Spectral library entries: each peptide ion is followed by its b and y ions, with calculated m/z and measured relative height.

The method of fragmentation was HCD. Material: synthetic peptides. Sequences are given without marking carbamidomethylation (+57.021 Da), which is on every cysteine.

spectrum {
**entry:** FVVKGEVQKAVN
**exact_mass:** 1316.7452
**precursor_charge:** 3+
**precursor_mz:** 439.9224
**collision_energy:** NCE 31
486.777   100 y9^2
133.061   98 y1
247.144   58 b2
844.452   52 y8
536.311   49 y10^2
431.261   40 y4
559.320   32 y5
660.372   24 b6
232.129   22 y2
658.388   16 y6
585.846   15 y11^2
543.819   14 b10^2
972.547   12 y9
759.440   9 b7
887.499   8 b8
346.213   7 b3
303.166   6 y3
787.431   5 y7
531.329   4 b5
330.689   2 b6^2
593.353   2 b11^2
474.307   2 b4
508.300   2 b9^2
329.698   1 y6^2
280.164   1 y5^2
380.224   1 b7^2
}

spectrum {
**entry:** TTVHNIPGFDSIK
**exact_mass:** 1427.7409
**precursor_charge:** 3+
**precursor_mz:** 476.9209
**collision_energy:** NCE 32
763.398   100 y7
763.410   100 b7
666.346   81 y6
666.357   81 b6
382.203   65 y7^2
382.208   65 b7^2
553.273   63 b5
147.113   34 y1
347.229   24 y3
609.324   23 y5
439.230   21 b4
462.256   17 y4
203.103   17 b2
277.140   13 b5^2
260.197   12 y2
564.296   10 y10^2
990.525   4 y9
820.431   4 b8
613.830   4 y11^2
876.483   3 y8
664.354   2 y12^2
305.166   2 y5^2
333.676   1 y6^2
333.682   1 b6^2
}

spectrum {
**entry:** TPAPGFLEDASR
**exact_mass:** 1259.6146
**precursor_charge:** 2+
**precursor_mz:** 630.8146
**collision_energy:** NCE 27
496.246   100 y9^2
991.484   62 y9
270.145   57 b3
531.764   51 y10^2
199.108   42 b2
580.291   25 y11^2
1062.521   16 y10
894.432   11 y8
690.342   10 y6
333.188   9 y3
577.258   9 y5
175.119   6 y1
448.215   6 y4
367.198   4 b4
837.410   4 y7
928.441   2 b9
571.287   2 b6
684.372   2 b7
424.219   1 b5
1159.574   1 y11
262.151   1 y2
}

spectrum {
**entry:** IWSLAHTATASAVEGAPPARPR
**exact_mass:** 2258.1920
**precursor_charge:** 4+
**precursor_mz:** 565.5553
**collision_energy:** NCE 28
654.017   100 y20^3
716.043   45 y21^3
475.762   27 y9^2
411.241   20 y8^2
300.171   19 b2
272.172   17 y2
776.416   17 y16^2
690.373   16 y14^2
525.296   16 y10^2
725.892   15 y15^2
604.331   14 y12^2
587.311   14 y18^3
175.119   12 y1
748.381   11 b15^2
347.211   11 y6^2
563.632   9 y17^3
655.349   8 b13^2
526.780   6 b10^2
}

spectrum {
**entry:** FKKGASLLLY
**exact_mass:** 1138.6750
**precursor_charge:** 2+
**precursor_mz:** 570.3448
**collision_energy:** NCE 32
845.524   100 b8
182.081   77 y1
295.165   63 y2
423.266   49 b8^2
732.440   45 b7
958.608   20 b9
479.808   19 b9^2
276.171   11 b2
366.724   10 b7^2
532.324   8 b5
864.519   8 y8
619.356   7 b6
404.266   4 b3
461.287   2 b4
408.249   1 y3
310.182   1 b6^2
}

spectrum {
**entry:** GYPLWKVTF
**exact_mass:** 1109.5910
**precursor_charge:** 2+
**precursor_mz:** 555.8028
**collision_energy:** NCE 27
445.760   100 y7^2
680.377   19 y5
890.513   14 y7
166.086   10 y1
793.461   6 y6
267.134   5 y2
221.092   4 b2
494.297   3 y4
318.145   2 b3
844.472   2 b7
945.519   2 b8
617.308   1 b5
431.229   1 b4
366.202   1 y3
473.263   1 b8^2
}

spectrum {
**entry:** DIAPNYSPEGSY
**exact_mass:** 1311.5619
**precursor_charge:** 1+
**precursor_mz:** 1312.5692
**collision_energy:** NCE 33
552.230   100 y5
639.262   24 y6
1013.421   13 y9
674.314   6 b6
182.081   4 y1
326.135   4 y3
455.177   4 y4
761.346   4 b7
300.155   3 b3
269.113   3 y2
1084.458   2 y10
802.325   2 y7
511.251   2 b5
397.208   1 b4
916.368   1 y8
}

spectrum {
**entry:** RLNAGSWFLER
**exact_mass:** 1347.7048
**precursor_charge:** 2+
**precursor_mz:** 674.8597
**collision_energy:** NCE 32
175.119   100 y1
1174.600   37 b10
932.474   26 b8
785.405   24 b7
1192.611   21 y10
1045.558   14 b9
1079.527   14 y9
599.326   10 b6
894.447   9 y7
965.484   8 y8
466.741   5 b8^2
750.393   4 y5
304.162   4 y2
564.314   4 y4
270.192   3 b2
417.246   3 y3
837.425   3 y6
455.272   3 b4
384.235   3 b3
393.206   3 b7^2
512.294   2 b5
587.804   1 b10^2
}

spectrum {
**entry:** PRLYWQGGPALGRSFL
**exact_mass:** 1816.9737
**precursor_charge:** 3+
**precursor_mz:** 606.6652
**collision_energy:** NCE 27
430.753   100 y8^2
579.325   80 y5
692.409   54 y6
860.499   50 y8
958.489   47 b8
974.542   42 y10
763.446   33 y7
844.446   27 b6
716.388   23 b5
530.309   21 b4
422.727   21 b6^2
479.748   18 b8^2
563.793   16 b10^2
901.468   15 b7
132.102   13 y1
358.698   13 b5^2
917.520   12 y9
459.264   11 y9^2
451.238   11 b7^2
528.275   10 b9^2
843.947   9 b15^2
1126.579   7 b10
254.161   6 b2
770.413   5 b14^2
346.708   4 y6^2
522.303   3 y4
620.335   3 b11^2
726.897   3 b13^2
1102.600   3 y11
279.170   2 y2
366.202   2 y3
487.775   2 y10^2
644.844   1 y12^2
551.804   1 y11^2
}

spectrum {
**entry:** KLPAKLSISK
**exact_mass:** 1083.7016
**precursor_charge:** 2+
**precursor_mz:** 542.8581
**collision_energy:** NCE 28
843.530   100 y8
422.269   62 y8^2
242.186   17 b2
478.811   12 y9^2
956.614   10 y9
147.113   7 y1
234.145   4 y2
746.477   3 y7
675.440   3 y6
434.261   2 y4
938.603   2 b9
547.345   2 y5
851.571   2 b8
410.276   1 b4
}

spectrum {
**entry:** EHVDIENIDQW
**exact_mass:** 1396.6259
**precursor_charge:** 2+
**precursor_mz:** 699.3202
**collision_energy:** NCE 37
267.109   100 b2
481.204   82 b4
837.374   72 b7
594.288   69 b5
366.177   64 b3
723.331   62 b6
205.097   54 y1
950.458   11 b8
1065.485   11 b9
333.156   6 y2
448.183   2 y3
}